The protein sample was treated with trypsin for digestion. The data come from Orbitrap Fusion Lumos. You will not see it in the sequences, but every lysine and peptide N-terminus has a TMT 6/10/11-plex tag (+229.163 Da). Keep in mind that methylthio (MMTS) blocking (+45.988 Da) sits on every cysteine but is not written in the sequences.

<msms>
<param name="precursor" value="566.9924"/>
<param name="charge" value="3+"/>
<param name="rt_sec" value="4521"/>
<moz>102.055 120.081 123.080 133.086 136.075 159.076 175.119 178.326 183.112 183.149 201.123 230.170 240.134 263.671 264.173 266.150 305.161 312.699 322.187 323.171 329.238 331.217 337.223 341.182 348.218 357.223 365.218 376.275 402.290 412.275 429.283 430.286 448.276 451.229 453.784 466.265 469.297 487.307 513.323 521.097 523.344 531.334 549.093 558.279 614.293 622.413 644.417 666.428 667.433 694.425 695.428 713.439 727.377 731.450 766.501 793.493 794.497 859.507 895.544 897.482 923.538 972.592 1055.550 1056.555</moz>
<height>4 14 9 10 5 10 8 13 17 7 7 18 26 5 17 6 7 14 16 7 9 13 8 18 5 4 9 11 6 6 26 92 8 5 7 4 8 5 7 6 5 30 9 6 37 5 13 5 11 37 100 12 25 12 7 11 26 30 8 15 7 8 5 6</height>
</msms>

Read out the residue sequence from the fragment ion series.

The precursor sits at m/z 566.9924 with charge 3+, so the neutral mass is 1697.955 Da.

Beginning at water plus a proton (19.018), read the y ions from the C-terminus:
y1 175.119: +156.101 = R
y2 322.187: +147.068 = F
y3 451.229: +129.042 = E
y4 614.293: +163.064 = Y
y5 727.377: +113.084 = L/I
y7 897.482: +170.105 = a gap that may be A + V, or G + L/I (this step gives no order)
y9 1055.550: +158.068 = a gap that may be A + S, or G + T (this step gives no order)
Mass difference, last y ion to MH+: 643.41 = residues left unassigned

Take a proton (1.007) as the start and read the b series from the N-terminus:
b1 329.238: +328.231 = V with the terminal +229.16
b2 430.286: +101.048 = T
b3 531.334: +101.048 = T
b4 644.417: +113.083 = L/I
b5 731.450: +87.033 = S
b 859.507: +128.057 = a gap that may be Q, or A + G (this step gives no order)
b 972.592: +113.085 = L/I

Given the precursor mass, the b ion at 731.450 and the y ion at 897.482 break bonds that are 71.04 apart: A
Given the precursor mass, the b ion at 859.507 and the y ion at 897.482 break bonds that are 57.02 apart: G

Sequence matched: VTTISAGLIYEFR (theoretical mass 1697.956 Da). The ladders do not distinguish L from I.

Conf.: 0.99
Fragment matches:
175.12	y1
322.19	y2
451.23	y3
614.29	y4
727.38	y5
897.48	y7
1055.55	y9
329.24	b1
430.29	b2
531.33	b3
644.42	b4
731.45	b5
859.51	b7
972.59	b8
305.16	y2-NH3
412.28	b2-H2O
513.32	b3-H2O
713.44	b5-H2O
402.29	a2
102.06	immonium E
120.08	immonium F
136.08	immonium Y
230.17	cleaved tag
1056.56	y9 iso1